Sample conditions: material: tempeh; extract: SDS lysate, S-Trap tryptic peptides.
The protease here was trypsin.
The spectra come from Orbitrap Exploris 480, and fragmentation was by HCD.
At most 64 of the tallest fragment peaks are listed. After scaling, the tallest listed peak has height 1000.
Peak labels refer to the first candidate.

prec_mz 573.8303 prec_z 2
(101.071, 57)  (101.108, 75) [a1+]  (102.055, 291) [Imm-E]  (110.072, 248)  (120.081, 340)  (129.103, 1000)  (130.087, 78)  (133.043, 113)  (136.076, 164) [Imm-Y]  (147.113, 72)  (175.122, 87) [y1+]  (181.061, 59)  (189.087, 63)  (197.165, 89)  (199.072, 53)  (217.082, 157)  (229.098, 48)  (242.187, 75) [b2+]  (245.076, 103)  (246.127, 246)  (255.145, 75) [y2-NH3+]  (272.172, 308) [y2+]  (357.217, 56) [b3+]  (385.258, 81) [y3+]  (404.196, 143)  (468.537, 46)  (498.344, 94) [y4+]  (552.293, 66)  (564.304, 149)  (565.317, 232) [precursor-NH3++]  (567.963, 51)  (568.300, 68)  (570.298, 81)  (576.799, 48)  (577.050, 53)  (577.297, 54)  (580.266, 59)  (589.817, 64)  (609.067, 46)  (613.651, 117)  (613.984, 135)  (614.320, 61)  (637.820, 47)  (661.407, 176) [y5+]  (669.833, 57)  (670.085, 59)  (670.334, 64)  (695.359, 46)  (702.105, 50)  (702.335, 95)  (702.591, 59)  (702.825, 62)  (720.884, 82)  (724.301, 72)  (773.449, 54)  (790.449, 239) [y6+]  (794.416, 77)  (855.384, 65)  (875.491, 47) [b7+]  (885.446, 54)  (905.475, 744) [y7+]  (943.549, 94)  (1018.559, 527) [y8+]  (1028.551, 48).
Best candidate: KLDEYLLPR
P(correct): 99%
Other candidates: none found
Modified residues: none
Chemical formula: C53H87N13O15
Theoretical neutral mass: 1145.6445 Da
Share of listed intensity explained: 39%
Bond coverage: 8 of 8
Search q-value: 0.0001
Observed mass: 1145.646 Da
Order taken from the database: none